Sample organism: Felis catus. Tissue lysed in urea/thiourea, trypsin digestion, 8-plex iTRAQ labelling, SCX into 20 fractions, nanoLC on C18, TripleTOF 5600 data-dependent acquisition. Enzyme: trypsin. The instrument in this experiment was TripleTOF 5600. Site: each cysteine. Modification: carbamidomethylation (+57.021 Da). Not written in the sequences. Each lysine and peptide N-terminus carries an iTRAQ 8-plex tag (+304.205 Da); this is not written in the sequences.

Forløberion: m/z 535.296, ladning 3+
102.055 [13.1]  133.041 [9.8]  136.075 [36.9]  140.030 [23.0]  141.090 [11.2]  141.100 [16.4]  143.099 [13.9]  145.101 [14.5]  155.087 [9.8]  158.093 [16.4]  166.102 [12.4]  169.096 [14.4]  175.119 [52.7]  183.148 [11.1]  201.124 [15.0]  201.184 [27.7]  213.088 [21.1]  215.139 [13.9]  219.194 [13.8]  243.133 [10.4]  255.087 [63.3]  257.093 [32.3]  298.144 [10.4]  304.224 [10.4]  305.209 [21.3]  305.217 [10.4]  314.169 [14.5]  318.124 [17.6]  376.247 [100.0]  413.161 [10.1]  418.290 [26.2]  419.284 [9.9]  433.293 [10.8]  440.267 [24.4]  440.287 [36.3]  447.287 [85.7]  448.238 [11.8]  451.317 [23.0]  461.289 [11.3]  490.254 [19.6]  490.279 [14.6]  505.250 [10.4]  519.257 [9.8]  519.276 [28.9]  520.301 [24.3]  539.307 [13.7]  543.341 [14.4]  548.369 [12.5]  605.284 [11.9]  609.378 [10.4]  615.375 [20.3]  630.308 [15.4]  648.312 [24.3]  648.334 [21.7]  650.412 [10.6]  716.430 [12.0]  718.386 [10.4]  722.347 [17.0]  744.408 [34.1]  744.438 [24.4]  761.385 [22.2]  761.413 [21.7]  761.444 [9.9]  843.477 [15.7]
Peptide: AAPAEVLEALCR 99%
Mods: only the fixed ones
Cleavages seen: 9 of 11
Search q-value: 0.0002
Measured neutral mass: 1602.866 Da
Marked peaks: b1 = 376.247; b2 = 447.287; y1 = 175.119; b5 = 744.408; y4 = 519.276; y5 = 648.312; y6 = 761.385; b4 = 615.375; y2-NH3 = 318.124; y1-NH3 = 158.093; b6 = 843.477; y5-H2O = 630.308; internal LEA = 314.169; immonium E = 102.055; y3 = 448.238; a2 = 419.284; immonium C(cam) = 133.041